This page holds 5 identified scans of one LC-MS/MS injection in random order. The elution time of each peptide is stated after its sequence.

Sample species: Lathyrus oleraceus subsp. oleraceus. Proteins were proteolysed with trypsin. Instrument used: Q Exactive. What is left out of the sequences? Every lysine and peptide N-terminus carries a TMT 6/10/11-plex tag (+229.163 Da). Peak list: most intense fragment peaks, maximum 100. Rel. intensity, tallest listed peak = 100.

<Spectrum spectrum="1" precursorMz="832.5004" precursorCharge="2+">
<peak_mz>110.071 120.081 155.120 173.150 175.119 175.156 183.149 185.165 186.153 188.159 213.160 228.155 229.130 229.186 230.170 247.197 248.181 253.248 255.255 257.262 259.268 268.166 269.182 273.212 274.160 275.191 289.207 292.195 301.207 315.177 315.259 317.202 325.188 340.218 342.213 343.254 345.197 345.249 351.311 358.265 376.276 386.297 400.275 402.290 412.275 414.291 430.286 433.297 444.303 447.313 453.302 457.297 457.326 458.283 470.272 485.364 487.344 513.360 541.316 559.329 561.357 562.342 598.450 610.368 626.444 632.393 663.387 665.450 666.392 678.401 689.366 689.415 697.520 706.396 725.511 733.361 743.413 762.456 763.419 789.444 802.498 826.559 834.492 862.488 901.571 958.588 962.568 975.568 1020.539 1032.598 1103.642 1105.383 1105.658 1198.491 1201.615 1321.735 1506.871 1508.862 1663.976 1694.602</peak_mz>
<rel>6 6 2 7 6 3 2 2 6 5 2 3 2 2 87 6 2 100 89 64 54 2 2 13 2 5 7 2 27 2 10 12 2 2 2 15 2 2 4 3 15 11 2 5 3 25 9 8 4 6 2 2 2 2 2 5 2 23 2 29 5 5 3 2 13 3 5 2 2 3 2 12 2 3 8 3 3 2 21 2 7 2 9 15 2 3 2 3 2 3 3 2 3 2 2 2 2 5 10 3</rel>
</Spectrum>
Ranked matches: {"LTDFGVIGANAK": "90%"}
Interpreted peaks:
120.081 immonium F
230.170 whole tag
315.259 a1
343.254 b1
358.265 y1-H2O
376.276 y1
430.286 y2-NH3
444.303 b2
447.313 y2
541.316 b3-H2O
559.329 b3
561.357 y3
632.393 y4
678.401 a4
689.415 y5
706.396 b4
763.419 b5
802.498 y6
834.492 a6
862.488 b6
901.571 y7
958.588 y8
975.568 b7
1032.598 b8
1105.658 y9
1321.735 y11
1663.976 precursor
tR = 63.9 min

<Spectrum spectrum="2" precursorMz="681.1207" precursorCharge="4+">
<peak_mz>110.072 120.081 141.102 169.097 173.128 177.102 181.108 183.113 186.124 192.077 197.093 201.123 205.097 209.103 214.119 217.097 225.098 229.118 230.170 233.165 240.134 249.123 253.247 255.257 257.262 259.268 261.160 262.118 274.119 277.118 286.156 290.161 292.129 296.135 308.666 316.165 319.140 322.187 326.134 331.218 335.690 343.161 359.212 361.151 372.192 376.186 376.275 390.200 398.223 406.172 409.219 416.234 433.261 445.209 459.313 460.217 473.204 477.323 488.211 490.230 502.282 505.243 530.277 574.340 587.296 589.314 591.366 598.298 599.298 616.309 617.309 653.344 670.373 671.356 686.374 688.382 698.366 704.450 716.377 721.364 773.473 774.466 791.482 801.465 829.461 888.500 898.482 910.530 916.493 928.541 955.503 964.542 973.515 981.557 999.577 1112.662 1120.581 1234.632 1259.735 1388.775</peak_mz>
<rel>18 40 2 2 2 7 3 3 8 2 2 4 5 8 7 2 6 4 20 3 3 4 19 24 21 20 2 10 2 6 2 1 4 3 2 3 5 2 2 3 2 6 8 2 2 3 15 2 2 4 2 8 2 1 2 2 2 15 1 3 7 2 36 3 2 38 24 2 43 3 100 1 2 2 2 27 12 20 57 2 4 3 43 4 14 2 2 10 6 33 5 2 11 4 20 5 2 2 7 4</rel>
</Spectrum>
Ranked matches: {"EGNSVLSGFNVEFLAHSLNTK": "99%"}
Interpreted peaks:
110.072 immonium H
120.081 immonium F
173.128 internal LS-CO
177.102 internal GF-CO
181.108 internal AH-CO
183.113 internal LS-H2O
186.124 internal NV-CO
201.123 internal LS
205.097 internal GF
209.103 internal AH
214.119 internal NV
225.098 internal HS
229.118 internal VE
230.170 whole tag
233.165 internal FL-CO
249.123 internal EF-CO
261.160 internal FL
262.118 internal FN
274.119 internal SGF-H2O
277.118 internal EF
292.129 internal SGF
296.135 internal AHS
319.140 internal GFN
322.187 internal LAH
331.218 a1
343.161 internal NVE
359.212 b1
372.192 internal EFL-H2O
376.186 internal VEF
376.275 y1
390.200 internal EFL
398.223 b2-H2O
406.172 internal SGFN
409.219 internal LAHS
416.234 b2
459.313 y2-H2O
477.323 y2
490.230 internal FNVE
502.282 a3
530.277 b3
574.340 y3-NH3
589.314 a4
591.366 y3
599.298 b4-H2O
617.309 b4
686.374 y10-NH3++
688.382 a5
698.366 b5-H2O
704.450 y4
716.377 b5
773.473 y5-H2O
791.482 y5
801.465 a6
829.461 b6
888.500 a7
898.482 b7-H2O
910.530 y6-H2O
916.493 b7
928.541 y6
955.503 b8-H2O
973.515 b8
999.577 y7
1112.662 y8
1120.581 b9
1234.632 b10
1259.735 y9
1388.775 y10
tR = 77.0 min

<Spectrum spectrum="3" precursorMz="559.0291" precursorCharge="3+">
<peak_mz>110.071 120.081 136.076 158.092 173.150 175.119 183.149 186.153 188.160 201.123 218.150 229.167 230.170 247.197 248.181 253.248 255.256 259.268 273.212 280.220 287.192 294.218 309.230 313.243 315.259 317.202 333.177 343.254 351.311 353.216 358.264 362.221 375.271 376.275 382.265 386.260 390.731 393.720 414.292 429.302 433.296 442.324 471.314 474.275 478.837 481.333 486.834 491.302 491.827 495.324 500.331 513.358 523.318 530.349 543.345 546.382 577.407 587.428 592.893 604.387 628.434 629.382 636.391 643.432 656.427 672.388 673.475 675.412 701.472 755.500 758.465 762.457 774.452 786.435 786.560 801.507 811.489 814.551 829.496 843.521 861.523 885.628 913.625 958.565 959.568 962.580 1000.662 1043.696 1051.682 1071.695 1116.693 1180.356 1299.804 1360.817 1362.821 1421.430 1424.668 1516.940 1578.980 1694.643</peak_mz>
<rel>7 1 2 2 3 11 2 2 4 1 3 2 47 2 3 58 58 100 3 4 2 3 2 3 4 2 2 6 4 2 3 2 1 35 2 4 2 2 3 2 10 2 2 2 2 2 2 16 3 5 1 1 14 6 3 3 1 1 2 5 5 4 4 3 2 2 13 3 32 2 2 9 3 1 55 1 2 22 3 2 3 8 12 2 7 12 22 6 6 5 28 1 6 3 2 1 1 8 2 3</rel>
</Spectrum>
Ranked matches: {"KNIVSALDK": "99%"}
Interpreted peaks:
230.170 whole tag
294.218 b1++
358.264 y1-H2O
376.275 y1
474.275 y2-NH3
491.302 y2
491.827 b5-H2O++
587.428 b1
592.893 b7++
604.387 y3
673.475 a2
701.472 b2
762.457 y5
786.560 a3
814.551 b3
843.521 y6-H2O
861.523 y6
885.628 a4
913.625 b4
1000.662 b5
1043.696 a6
1071.695 b6
1299.804 b8
tR = 47.1 min

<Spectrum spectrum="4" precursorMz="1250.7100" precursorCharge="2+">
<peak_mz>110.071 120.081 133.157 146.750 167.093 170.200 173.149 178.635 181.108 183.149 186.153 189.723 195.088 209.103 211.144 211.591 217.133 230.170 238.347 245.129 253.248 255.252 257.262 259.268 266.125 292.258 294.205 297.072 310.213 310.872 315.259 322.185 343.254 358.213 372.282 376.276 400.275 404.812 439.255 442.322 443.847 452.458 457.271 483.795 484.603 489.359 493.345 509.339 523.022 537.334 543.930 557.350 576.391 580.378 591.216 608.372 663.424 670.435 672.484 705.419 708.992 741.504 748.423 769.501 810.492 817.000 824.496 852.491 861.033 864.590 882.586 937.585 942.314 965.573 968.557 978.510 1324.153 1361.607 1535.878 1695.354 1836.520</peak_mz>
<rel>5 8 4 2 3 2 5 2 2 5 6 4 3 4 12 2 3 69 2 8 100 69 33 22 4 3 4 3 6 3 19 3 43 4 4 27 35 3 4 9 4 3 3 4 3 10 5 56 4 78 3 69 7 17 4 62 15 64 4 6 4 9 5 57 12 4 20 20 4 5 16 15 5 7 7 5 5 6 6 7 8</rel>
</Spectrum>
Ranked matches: {"LGHAPFIPLVEESAFSSLK": "99%"}
Interpreted peaks:
110.071 immonium H
120.081 immonium F
230.170 whole tag
266.125 internal GHA
310.213 internal PLV
315.259 a1
343.254 b1
358.213 internal PFI
372.282 a2
376.276 y1
400.275 b2
439.255 internal PLVE
489.359 y2
509.339 a3
537.334 b3
576.391 y3
580.378 a4
608.372 b4
663.424 y4
705.419 b5
810.492 y5
824.496 a6
852.491 b6
937.585 a7
965.573 b7
968.557 y7
tR = 79.4 min

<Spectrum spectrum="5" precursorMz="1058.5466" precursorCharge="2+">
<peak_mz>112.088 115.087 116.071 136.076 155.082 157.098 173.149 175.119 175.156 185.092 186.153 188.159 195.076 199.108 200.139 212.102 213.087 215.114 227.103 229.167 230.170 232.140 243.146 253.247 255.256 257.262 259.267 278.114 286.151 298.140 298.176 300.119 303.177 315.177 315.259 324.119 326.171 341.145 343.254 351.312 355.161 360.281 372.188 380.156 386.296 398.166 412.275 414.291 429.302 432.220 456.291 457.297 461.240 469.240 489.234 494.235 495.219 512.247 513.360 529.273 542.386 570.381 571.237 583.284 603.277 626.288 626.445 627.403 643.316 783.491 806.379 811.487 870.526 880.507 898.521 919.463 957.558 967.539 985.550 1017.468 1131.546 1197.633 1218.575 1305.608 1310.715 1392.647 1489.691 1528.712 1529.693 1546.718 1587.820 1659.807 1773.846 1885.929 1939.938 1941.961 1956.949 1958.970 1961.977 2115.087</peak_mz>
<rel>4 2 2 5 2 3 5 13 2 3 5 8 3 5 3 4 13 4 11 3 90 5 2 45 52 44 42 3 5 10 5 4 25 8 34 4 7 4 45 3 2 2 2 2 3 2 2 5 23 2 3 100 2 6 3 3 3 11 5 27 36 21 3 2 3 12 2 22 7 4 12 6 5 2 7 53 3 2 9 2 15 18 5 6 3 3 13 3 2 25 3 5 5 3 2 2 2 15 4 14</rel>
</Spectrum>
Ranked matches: {"LNIGPSSSPDIYNPEAGR": "99%"}
Interpreted peaks:
112.088 immonium R-NH3
136.076 immonium Y
155.082 internal GP
157.098 internal PS-CO
175.119 y1
185.092 internal PS
199.108 internal PE-CO
212.102 internal NP
213.087 internal PD
215.114 y2-NH3
227.103 internal PE
230.170 whole tag
232.140 y2
278.114 internal YN
286.151 y3-NH3
298.140 internal PEA
300.119 internal SPD
303.177 y3
315.259 a1
326.171 internal PDI
341.145 internal NPE
343.254 b1
355.161 internal PEAG
429.302 a2
432.220 y4
457.297 b2
489.234 internal PDIY
512.247 y5-NH3
529.273 y5
542.386 a3
570.381 b3
571.237 internal PSSSPD
603.277 internal PDIYN
626.288 y6-NH3
627.403 b4
643.316 y6
783.491 a6
806.379 y7
811.487 b6
870.526 a7
880.507 b7-H2O
898.521 b7
919.463 y8
957.558 a8
967.539 b8-H2O
985.550 b8
1017.468 y9-NH3
1131.546 y10
1197.633 b10
1218.575 y11
1305.608 y12
1310.715 b11
1392.647 y13
1489.691 y14
1528.712 y15-H2O
1529.693 y15-NH3
1546.718 y15
1587.820 b13
1659.807 y16
1773.846 y17
1941.961 b17
tR = 59.0 min